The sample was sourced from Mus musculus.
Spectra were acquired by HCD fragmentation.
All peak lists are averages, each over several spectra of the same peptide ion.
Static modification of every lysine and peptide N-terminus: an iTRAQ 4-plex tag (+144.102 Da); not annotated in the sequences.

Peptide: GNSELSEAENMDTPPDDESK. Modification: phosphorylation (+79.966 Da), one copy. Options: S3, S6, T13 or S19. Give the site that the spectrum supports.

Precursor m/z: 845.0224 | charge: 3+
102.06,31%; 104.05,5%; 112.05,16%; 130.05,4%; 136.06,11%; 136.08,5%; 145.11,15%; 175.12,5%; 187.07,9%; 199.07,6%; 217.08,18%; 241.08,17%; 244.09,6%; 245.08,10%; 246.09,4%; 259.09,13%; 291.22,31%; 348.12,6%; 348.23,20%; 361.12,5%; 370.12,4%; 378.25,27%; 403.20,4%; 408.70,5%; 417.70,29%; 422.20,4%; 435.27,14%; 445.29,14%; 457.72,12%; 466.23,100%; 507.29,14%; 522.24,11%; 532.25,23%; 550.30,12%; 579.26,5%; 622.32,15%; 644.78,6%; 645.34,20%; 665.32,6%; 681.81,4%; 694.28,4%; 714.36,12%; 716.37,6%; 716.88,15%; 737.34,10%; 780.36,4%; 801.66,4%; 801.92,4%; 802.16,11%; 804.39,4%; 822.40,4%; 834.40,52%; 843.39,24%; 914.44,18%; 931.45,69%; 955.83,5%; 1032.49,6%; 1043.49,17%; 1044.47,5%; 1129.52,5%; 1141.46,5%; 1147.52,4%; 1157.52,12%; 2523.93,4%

Ion(s) b3 at 403.20, b4 at 532.25 and b5 at 645.34: match for S6, no match for S3. Supporting ion data: y8 at 1032.49, b9 at 1141.46 and y9 at 1147.52. Fit: S6, not T13. The observation of y7++ at 466.23, y6 at 834.40 and y7 at 931.45 is consistent with S6 and inconsistent with S19. It is on S6, making the peptide GNSELS[Phospho]EAENMDTPPDDESK.

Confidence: 0.99
Peak labels: {"y1": 291.22, "y2": 378.25, "y3": 507.29, "y4": 622.32, "y5": 737.34, "y6": 834.40, "y6++": 417.70, "y7": 931.45, "y7++": 466.23, "y8": 1032.49, "y9": 1147.52, "b3": 403.20, "b4": 532.25, "b5": 645.34, "b9": 1141.46, "y6-H2O++": 408.70, "y7-NH3++": 457.72, "y9-H2O": 1129.52, "b6-H3PO4": 714.36, "b7-H3PO4": 843.39, "b8-H3PO4": 914.44, "b9-H3PO4": 1043.49, "b10-H3PO4": 1157.52, "internal SE-H2O": 199.07, "internal SE": 217.08, "internal EN": 244.09, "internal DE": 245.08, "internal NM": 246.09, "internal MDT": 348.12, "internal NMD": 361.12, "E immonium": 102.06, "M immonium": 104.05, "cleaved tag": 145.11}